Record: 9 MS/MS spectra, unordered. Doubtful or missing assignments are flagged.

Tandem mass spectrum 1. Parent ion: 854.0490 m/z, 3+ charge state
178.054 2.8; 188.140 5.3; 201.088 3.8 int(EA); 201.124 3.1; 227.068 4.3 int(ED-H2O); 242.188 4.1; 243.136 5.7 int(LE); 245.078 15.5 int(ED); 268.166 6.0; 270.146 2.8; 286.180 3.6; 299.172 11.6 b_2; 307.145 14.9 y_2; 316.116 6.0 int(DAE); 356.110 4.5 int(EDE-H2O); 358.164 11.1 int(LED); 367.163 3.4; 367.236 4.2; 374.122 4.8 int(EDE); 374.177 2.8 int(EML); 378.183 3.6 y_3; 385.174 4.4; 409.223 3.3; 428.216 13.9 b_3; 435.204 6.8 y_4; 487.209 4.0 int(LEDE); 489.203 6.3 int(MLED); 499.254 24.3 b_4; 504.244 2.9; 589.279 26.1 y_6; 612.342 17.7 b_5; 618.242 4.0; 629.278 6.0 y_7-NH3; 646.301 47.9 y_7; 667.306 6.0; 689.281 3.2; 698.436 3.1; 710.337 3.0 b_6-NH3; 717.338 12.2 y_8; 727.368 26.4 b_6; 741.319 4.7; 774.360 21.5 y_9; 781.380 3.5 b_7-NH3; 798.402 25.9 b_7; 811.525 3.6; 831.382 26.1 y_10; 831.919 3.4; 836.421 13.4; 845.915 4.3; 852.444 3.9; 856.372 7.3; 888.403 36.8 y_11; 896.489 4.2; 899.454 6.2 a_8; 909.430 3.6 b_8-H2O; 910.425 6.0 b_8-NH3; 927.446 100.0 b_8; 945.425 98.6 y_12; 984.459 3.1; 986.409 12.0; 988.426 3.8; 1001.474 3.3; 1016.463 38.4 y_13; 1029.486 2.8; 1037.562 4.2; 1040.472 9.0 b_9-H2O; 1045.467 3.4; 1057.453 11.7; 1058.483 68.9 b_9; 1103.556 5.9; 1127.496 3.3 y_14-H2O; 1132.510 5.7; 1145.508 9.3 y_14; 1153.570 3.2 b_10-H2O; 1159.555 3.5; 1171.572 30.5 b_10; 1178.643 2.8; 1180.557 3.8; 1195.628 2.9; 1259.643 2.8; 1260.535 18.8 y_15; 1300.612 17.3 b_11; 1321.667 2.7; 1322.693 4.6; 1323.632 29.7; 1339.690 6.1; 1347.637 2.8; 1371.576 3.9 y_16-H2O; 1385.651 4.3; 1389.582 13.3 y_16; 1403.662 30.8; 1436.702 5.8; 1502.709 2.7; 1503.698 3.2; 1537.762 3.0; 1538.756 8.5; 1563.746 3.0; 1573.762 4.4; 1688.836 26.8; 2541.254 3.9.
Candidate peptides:
  (cam)-LQEALDAEMLEDEAGGGGAGPGGAC(cam)K - 75%

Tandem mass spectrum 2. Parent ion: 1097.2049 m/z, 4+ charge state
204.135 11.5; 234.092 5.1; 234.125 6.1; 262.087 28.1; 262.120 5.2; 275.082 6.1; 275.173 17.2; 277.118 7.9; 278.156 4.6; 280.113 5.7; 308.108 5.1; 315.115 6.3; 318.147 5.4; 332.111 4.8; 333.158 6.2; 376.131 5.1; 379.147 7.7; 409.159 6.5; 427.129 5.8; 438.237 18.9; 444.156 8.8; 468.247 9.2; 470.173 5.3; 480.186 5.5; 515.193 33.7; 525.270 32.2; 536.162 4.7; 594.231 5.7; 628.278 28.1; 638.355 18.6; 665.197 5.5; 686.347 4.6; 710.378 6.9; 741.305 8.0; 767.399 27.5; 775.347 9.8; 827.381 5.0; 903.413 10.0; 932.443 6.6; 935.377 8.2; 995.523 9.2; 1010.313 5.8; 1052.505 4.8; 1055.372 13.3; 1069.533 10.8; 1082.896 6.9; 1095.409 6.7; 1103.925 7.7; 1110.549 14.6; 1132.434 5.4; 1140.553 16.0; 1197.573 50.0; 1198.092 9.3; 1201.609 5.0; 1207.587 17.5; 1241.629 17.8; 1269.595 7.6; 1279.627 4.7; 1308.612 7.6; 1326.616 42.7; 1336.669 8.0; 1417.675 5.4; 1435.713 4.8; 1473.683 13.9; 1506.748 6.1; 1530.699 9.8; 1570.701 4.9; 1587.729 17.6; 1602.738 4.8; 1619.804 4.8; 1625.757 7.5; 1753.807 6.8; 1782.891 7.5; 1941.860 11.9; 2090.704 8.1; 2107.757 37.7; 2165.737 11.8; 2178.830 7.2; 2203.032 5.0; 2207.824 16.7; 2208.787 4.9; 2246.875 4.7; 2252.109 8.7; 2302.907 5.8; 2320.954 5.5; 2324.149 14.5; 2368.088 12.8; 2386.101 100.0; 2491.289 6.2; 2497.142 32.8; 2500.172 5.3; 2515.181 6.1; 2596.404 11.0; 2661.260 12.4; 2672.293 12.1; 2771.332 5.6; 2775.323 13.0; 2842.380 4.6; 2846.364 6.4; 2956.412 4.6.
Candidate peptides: none found

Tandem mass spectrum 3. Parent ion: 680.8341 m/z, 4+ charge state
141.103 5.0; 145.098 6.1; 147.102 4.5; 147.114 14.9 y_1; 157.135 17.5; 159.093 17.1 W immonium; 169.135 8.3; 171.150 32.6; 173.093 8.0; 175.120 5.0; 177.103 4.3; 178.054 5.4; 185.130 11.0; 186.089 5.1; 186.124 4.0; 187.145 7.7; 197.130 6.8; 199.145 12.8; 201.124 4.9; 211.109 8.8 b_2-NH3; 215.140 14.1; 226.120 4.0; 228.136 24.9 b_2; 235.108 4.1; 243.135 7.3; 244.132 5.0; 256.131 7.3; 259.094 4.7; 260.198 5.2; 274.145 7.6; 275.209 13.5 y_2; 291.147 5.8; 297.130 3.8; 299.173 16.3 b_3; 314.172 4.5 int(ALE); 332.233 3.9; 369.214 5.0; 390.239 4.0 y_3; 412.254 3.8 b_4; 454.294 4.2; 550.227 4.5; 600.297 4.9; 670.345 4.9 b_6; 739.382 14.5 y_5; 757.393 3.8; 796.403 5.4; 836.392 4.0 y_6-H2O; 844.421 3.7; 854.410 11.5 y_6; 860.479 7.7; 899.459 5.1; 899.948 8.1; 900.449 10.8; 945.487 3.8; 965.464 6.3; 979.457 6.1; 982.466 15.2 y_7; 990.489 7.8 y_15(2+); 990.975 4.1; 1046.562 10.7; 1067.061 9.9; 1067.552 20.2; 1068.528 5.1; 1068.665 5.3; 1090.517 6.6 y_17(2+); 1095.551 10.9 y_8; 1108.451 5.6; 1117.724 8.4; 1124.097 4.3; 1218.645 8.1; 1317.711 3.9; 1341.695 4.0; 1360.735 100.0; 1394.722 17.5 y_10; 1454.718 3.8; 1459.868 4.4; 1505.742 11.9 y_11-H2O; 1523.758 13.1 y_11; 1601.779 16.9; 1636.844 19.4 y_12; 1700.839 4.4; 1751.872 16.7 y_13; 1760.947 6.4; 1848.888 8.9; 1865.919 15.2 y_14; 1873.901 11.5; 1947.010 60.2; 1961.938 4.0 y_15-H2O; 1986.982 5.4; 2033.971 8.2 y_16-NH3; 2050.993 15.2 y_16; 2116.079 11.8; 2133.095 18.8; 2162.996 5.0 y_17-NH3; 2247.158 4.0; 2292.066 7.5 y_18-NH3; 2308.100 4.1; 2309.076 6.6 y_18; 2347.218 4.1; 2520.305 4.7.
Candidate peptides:
  VQALEEANNDLENK(cam)IQDWYDKK - 70%

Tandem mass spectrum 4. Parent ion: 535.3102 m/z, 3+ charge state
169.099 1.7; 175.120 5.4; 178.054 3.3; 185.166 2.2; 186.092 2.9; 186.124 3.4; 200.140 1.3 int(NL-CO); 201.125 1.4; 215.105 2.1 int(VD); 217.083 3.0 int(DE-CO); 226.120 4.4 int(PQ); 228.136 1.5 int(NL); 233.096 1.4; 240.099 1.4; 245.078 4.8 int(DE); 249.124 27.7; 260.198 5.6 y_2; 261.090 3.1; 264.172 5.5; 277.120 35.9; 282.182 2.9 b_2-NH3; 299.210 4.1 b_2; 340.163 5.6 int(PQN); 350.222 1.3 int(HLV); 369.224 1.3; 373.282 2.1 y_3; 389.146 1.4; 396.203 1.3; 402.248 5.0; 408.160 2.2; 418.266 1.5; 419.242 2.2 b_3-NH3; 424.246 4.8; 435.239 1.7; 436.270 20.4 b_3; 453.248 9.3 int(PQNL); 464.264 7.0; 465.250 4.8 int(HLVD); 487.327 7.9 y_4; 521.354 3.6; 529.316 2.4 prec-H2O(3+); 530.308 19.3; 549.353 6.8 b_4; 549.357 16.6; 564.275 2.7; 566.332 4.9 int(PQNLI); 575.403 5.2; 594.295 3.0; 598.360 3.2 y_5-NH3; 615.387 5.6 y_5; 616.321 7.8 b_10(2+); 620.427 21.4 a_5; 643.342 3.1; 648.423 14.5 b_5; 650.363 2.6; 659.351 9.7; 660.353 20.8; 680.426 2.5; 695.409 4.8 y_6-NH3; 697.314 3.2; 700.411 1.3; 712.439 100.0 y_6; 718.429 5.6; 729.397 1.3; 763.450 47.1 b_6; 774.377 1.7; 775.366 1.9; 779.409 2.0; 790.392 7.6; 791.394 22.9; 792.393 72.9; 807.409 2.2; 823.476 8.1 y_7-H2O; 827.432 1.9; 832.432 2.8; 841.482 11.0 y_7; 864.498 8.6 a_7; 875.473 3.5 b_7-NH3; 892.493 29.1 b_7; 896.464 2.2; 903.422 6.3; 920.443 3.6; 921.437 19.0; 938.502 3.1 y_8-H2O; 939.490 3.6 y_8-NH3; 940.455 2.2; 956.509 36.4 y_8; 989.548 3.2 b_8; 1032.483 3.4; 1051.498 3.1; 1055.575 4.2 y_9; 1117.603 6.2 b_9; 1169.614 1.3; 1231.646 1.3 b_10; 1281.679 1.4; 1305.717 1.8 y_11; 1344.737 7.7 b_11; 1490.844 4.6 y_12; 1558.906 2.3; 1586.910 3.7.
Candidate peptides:
  LK(cam)HLVDEPQNLIK - 40%
  (cam)-LKHLVDEPQNLIK - 35%
The fragments leave the site open.

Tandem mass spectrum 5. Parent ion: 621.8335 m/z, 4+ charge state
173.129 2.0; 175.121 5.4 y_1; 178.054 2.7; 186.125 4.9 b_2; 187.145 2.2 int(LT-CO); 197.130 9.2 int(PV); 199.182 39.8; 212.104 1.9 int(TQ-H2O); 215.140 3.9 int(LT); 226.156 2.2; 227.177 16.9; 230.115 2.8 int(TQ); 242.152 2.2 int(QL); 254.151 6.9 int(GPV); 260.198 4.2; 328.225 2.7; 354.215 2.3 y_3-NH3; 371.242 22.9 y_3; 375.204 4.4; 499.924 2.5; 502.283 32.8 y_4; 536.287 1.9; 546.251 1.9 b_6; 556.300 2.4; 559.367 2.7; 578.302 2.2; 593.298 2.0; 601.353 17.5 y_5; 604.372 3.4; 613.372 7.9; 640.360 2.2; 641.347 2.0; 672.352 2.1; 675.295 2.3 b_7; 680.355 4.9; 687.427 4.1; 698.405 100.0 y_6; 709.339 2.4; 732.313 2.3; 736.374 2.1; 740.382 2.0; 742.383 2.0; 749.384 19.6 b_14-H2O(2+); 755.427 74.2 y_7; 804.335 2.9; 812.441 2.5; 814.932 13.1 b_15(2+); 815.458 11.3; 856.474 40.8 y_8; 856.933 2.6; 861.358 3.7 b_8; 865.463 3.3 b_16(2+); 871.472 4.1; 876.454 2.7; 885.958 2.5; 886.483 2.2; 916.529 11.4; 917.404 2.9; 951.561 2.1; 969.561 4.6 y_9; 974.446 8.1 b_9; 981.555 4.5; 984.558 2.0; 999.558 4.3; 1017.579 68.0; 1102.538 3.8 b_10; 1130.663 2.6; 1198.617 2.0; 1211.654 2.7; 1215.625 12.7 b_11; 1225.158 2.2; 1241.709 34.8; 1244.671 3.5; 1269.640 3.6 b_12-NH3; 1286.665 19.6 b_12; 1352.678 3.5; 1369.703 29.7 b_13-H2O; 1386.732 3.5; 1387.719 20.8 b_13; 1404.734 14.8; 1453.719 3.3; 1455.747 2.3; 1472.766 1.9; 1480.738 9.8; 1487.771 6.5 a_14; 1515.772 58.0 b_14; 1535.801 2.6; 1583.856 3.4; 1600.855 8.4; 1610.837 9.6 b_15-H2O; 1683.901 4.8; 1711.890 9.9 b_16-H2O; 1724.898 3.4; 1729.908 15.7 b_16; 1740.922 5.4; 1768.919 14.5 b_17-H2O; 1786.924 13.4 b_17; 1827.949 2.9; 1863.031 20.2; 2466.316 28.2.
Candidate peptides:
  KGDSSAEE(cam)LKLATQLTGPVMPVR - 30%
  K(cam)GDSSAEELKLATQLTGPVMPVR - 15%
  KGDSSAE(cam)ELKLATQLTGPVMPVR - 15%
  (cam)-KGDSSAEELKLATQLTGPVMPVR - 5%
The fragments leave the site open.

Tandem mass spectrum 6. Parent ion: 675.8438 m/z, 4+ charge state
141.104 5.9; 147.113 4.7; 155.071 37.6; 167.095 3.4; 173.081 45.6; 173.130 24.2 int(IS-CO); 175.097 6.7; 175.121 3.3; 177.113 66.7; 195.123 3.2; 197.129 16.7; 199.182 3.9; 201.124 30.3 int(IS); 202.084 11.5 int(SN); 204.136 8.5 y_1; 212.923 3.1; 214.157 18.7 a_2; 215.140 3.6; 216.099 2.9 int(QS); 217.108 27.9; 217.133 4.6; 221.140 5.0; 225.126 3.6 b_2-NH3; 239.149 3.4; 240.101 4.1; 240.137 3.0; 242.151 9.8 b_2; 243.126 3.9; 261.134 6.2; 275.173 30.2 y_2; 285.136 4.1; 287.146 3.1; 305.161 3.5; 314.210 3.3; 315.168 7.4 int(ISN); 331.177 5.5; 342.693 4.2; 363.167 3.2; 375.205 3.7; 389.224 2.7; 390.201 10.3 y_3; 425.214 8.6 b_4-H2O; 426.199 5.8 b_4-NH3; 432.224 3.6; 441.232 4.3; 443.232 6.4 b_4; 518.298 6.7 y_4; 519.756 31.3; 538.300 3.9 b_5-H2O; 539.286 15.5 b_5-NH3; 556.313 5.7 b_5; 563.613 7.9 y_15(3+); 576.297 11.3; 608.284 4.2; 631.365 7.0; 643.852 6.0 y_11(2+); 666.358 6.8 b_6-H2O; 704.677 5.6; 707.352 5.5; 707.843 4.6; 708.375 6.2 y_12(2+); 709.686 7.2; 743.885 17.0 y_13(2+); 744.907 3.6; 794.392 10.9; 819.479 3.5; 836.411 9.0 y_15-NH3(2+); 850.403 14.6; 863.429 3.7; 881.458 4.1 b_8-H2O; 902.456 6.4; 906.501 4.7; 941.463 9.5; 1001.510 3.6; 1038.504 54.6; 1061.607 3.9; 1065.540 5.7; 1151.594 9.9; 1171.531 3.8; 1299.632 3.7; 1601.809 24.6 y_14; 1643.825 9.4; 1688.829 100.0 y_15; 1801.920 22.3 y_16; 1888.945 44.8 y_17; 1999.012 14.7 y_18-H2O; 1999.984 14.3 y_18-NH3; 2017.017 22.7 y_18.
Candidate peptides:
  QISNLQQSISDAEQRGENALKDAK(cam) - 70%

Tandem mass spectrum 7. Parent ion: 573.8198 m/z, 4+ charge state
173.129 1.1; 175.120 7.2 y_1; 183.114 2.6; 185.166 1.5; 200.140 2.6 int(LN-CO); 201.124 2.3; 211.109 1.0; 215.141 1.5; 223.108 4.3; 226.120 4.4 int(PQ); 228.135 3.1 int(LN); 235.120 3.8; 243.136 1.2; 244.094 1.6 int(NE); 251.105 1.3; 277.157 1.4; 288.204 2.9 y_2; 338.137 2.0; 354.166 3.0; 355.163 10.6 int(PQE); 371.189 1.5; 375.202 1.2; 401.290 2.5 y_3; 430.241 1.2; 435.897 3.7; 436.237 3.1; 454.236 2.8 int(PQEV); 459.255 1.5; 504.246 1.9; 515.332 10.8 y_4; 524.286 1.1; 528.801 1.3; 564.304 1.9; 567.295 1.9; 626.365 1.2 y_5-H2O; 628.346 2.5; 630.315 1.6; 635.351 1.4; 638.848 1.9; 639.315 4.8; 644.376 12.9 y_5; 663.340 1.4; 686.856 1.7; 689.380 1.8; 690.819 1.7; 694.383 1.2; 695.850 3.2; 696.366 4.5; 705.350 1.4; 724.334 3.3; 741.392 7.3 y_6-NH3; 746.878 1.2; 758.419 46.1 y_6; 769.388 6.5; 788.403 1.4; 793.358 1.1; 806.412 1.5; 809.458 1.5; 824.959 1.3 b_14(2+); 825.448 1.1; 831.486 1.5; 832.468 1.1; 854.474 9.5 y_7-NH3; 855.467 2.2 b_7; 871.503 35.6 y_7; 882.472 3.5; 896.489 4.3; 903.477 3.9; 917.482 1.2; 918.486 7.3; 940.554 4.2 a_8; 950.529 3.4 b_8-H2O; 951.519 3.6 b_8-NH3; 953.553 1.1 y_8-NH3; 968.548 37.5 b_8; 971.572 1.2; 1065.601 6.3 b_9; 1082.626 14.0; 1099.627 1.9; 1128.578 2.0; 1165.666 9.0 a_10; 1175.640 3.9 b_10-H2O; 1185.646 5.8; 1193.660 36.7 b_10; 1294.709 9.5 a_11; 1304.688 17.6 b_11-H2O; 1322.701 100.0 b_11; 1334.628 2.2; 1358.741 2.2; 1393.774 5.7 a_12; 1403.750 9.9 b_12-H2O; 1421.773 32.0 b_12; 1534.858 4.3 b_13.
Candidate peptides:
  (cam)-HPIKHQGLPQEVLNENLLR - 25%
  HPIK(cam)HQGLPQEVLNENLLR - 25%
  HPIKH(cam)QGLPQEVLNENLLR - 15%
The fragments leave the site open.

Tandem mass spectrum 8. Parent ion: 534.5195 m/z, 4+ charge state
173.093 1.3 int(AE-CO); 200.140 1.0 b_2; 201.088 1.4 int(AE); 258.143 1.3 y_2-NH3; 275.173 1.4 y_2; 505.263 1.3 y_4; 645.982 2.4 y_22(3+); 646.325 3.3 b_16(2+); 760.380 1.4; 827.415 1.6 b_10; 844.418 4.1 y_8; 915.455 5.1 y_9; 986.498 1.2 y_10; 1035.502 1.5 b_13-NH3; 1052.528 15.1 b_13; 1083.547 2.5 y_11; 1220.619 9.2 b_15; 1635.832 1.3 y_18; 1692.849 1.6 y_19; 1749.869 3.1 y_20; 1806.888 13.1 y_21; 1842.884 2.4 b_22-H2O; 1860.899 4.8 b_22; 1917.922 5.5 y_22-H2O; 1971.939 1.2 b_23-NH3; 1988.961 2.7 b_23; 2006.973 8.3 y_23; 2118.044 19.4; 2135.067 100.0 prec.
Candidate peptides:
  KAEGGGGGGRPGAPAAGD(-h2o)GKTEQK - 75%
  KAEGGGGGGRPGAPAAGDGKT(-h2o)EQK - 5%
The fragments leave the site open.

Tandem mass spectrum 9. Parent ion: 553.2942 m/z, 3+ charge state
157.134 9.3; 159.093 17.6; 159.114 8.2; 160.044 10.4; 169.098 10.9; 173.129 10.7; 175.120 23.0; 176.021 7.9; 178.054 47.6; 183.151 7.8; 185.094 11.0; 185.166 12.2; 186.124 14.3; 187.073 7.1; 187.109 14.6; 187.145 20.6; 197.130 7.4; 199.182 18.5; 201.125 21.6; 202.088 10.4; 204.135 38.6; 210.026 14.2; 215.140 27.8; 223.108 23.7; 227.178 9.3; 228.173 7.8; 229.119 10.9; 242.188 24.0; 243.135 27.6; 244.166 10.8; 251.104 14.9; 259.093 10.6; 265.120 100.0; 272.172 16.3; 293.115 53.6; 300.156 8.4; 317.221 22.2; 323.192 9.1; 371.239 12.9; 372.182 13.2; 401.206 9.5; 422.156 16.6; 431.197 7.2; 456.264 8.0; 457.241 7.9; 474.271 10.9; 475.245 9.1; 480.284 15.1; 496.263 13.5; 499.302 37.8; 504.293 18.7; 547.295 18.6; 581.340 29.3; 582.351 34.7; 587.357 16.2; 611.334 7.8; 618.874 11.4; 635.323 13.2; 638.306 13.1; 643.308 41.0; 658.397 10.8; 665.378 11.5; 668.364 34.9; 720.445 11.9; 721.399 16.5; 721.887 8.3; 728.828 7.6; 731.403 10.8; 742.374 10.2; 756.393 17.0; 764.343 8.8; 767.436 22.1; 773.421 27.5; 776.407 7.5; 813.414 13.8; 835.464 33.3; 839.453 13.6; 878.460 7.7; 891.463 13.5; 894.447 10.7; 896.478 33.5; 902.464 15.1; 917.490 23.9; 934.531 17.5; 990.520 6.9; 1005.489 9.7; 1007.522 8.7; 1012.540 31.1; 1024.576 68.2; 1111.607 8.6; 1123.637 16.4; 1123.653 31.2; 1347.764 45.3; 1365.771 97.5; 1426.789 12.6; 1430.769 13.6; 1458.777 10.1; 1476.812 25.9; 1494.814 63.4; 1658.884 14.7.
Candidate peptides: no confident match

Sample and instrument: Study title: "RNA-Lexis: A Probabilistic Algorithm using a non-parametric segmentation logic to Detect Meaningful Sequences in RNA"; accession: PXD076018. Source organism: Homo sapiens. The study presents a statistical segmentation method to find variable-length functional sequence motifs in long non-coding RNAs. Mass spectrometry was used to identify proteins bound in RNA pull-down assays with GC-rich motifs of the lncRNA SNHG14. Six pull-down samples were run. The digest was prepared with trypsin. The spectra were recorded on Orbitrap Exploris 480. Fragment m/z values are singly charged equivalents where a charge could be assigned, and as recorded otherwise.